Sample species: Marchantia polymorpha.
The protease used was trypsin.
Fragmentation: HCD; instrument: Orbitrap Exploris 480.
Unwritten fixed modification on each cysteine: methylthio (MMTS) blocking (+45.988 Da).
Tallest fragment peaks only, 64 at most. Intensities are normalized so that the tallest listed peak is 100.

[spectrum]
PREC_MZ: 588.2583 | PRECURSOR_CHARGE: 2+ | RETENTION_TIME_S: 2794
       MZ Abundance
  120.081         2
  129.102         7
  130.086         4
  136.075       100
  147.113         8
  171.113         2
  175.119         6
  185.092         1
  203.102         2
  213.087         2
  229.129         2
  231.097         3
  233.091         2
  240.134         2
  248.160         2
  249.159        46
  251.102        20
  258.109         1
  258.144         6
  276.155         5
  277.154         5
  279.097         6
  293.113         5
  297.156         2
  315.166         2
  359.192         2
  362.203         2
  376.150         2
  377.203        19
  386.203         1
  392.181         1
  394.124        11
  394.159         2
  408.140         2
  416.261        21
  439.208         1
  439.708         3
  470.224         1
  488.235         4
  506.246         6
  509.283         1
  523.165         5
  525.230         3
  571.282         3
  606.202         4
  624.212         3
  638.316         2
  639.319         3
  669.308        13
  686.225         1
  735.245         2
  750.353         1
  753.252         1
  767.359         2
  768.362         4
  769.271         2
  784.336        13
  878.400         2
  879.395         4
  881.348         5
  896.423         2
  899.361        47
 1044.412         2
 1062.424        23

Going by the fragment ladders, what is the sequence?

The precursor m/z of 588.2583 at charge 2+ translates to a neutral mass of 1174.502 Da.

y series read C-terminus first; origin at water plus a proton (19.018):
y1 147.113: +128.095 = K
y2 276.155: +129.042 = E
y3 377.203: +101.048 = T
y4 506.246: +129.043 = E
y5 669.308: +163.062 = Y
y6 784.336: +115.028 = D
y7 899.361: +115.025 = D
y8 1062.424: +163.063 = Y
Subtracting the last y ion from MH+: 113.09 = L/I

With a proton (1.007) as the starting point, the b ladder from the N-terminus reads:
b2 277.154: +276.147 = a gap that may be L/I + Y (this step gives no order)
b3 392.181: +115.027 = D

It matches LYDDYETEK, which is 1174.503 Da by calculation. Telling L from I takes more than these masses.

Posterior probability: 99%
Peak labels: 147.113 -> y1 +K, 276.155 -> y2 +E, 377.203 -> y3 +T, 506.246 -> y4 +E, 669.308 -> y5 +Y, 784.336 -> y6 +D, 899.361 -> y7 +D, 1062.424 -> y8 +Y, 277.154 -> b2 +LY, 392.181 -> b3 +D, 129.102 -> y1-H2O, 130.086 -> y1-NH3, 258.144 -> y2-H2O, 359.192 -> y3-H2O, 488.235 -> y4-H2O, 881.348 -> y7-H2O, 1044.412 -> y8-H2O, 249.159 -> a2, 203.102 -> int(ET-CO), 213.087 -> int(ET-H2O), 231.097 -> int(ET), 251.102 -> int(YD-CO), 279.097 -> int(YD), 293.113 -> int(YE), 376.150 -> int(YET-H2O), 394.124 -> int(YDD), 394.159 -> int(YET), 408.140 -> int(DYE), 523.165 -> int(DDYE), 136.075 -> immonium Y